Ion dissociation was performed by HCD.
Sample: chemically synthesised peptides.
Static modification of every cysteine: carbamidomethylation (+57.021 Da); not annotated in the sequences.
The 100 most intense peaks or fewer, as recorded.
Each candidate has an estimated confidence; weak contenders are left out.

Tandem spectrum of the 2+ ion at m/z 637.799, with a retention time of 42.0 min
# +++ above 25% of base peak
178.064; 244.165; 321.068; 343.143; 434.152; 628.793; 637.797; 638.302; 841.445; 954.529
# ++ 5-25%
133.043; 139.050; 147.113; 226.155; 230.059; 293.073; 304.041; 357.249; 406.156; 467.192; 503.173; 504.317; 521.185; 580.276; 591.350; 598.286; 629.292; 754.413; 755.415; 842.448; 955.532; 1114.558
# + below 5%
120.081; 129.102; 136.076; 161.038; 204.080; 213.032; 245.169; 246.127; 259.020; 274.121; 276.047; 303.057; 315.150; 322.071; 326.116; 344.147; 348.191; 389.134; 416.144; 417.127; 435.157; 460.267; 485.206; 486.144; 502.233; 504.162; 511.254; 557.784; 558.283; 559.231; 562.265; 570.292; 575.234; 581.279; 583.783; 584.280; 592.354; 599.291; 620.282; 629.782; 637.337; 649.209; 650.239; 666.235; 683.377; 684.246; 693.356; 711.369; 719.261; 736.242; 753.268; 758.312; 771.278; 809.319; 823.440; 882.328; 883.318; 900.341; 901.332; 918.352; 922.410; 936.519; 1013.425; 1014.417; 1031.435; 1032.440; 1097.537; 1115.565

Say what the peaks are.
147.113 (y1 +K) | 244.165 (y2 +P) | 357.249 (y3 +L) | 504.317 (y4 +F) | 591.350 (y5 +S) | 754.413 (y6 +Y) | 841.445 (y7 +S) | 954.529 (y8 +I) | 1114.558 (y9 +C) | 557.784 (y9^2) | 321.068 (b2 +CC) | 434.152 (b3 +I) | 521.185 (b4 +S) | 684.246 (b5 +Y) | 771.278 (b6 +S) | 918.352 (b7 +F) | 1031.435 (b8 +L) | 129.102 (y1-H2O) | 226.155 (y2-H2O) | 823.440 (y7-H2O) | 936.519 (y8-H2O) | 1097.537 (y9-NH3) | 303.057 (b2-H2O) | 416.144 (b3-H2O) | 503.173 (b4-H2O) | 666.235 (b5-H2O) | 753.268 (b6-H2O) | 900.341 (b7-H2O) | 1013.425 (b8-H2O) | 133.043 (a1) | 293.073 (a2) | 406.156 (a3) | 628.793 (precursor-H2O^2) | 637.797 (precursor^2) | 246.127 (int(CI-CO)) | 274.121 (int(CI)) | 348.191 (int(SFL)) | 485.206 (int(SYSF)) | 511.254 (int(YSFL)) | 120.081 (Imm-F) | 136.076 (Imm-Y) | 245.169 (y2 isotope) | 322.071 (b2 isotope) | 435.157 (b3 isotope) | 558.283 (y9^2 isotope) | 592.354 (y5 isotope) | 629.292 (precursor-H2O^2 isotope) | 638.302 (precursor^2 isotope) | 755.415 (y6 isotope) | 842.448 (y7 isotope) | 955.532 (y8 isotope) | 1032.440 (b8 isotope) | 1115.565 (y9 isotope)

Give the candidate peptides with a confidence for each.
#1 CCISYSFLPK, confident

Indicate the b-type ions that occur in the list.
b2, b3, b4, b5, b6, b7 and b8.

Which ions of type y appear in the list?
y1, y2, y3, y4, y5, y6, y7, y8 and y9.

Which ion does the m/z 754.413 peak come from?
Peak m/z 754.413 -> y6: the last 6 residues (YSFLPK), charge 1+.